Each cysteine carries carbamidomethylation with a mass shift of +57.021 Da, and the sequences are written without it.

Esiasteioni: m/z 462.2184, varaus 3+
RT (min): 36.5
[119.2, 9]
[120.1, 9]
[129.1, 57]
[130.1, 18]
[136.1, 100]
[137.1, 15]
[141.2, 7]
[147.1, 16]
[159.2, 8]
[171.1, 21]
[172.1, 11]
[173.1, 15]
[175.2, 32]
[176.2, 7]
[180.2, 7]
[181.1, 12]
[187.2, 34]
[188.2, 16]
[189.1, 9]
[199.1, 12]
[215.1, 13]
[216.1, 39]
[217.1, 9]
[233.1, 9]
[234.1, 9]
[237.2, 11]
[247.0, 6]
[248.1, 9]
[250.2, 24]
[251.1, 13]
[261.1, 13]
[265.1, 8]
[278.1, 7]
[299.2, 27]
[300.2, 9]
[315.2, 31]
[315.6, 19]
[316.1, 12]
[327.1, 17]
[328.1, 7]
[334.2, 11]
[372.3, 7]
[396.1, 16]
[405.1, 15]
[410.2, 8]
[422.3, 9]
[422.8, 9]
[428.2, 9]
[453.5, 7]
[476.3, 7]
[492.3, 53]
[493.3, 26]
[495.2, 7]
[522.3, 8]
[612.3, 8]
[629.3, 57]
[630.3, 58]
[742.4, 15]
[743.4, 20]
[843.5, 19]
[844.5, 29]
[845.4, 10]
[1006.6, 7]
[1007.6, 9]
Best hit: TNYYTIHSTER (firm, 99%)
Modified residues: none
Molecular formula: C60H89N17O21
From protein: U-box domain-containing protein (AB1Y20_011561, A0AB34IGV7)
Observed mass: 1383.633 Da
Assignments:
136.1,immonium Y
629.3,y(5)
492.3,y(4)
216.1,b(2)
175.2,y(1)
315.2,y(5)²⁺
843.5,y(7)
405.1,y(3)
742.4,y(6)
199.1,b(2)-NH3
422.3,y(7)²⁺
612.3,y(5)-NH3
1006.6,y(8)

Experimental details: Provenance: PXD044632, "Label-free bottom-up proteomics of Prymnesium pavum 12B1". organism=Prymnesium parvum. Sample conditions: strain: 12B1; material: lyophilized cell pellet; extract: tryptic peptides (urea/SDS lysate). Digestion enzyme: trypsin. The mass spectrometer used was Orbitrap Fusion, with HCD as the fragmentation method. Low-resolution MS/MS; allow 0.5 m/z on fragment masses.